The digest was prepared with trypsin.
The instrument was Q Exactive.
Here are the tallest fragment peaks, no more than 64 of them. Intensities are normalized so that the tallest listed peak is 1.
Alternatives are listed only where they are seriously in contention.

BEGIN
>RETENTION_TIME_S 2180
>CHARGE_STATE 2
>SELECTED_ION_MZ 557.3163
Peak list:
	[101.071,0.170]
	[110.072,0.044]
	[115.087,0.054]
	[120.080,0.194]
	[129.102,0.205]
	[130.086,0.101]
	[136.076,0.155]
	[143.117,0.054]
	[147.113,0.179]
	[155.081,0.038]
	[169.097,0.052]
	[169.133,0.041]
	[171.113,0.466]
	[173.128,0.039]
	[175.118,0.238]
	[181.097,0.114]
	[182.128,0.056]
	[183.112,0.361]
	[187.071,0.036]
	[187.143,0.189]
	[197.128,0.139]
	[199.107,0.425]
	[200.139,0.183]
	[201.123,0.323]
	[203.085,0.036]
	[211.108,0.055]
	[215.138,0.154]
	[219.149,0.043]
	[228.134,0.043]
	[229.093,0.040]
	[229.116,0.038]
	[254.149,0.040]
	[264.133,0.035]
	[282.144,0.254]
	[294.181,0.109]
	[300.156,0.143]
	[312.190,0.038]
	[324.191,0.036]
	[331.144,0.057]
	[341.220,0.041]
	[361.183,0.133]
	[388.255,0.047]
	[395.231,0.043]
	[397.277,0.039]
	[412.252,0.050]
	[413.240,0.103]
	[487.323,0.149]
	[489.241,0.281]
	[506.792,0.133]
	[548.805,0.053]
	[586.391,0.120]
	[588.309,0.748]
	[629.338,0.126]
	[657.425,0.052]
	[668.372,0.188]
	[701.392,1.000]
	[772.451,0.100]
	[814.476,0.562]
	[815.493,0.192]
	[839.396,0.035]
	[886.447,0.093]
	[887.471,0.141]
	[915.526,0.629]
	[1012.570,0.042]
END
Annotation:
  101.07 Q immonium
  171.11 a2
  175.12 y1
  181.10 b2-H2O
  187.07 int(GE)
  187.14 int(TL-CO)
  197.13 int(TL-H2O)
  199.11 b2
  200.14 int(VQ-CO)
  215.14 int(TL)
  228.13 int(VQ)
  282.14 b3-H2O
  294.18 int(PTL-H2O)
  300.16 b3
  312.19 int(PTL)
  341.22 int(IVQ)
  361.18 y3
  395.23 b4-H2O
  413.24 b4
  489.24 y4
  506.79 y9++
  548.81 prec-NH3++
  588.31 y5
  701.39 y6
  814.48 y7
  915.53 y8
  1012.57 y9
Possible identities:
- TPTLIVQGER (confident, 99%)
Modified residues: none | Error: -0.8 ppm | Explained intensity: 64% | Bonds covered: 8 of 9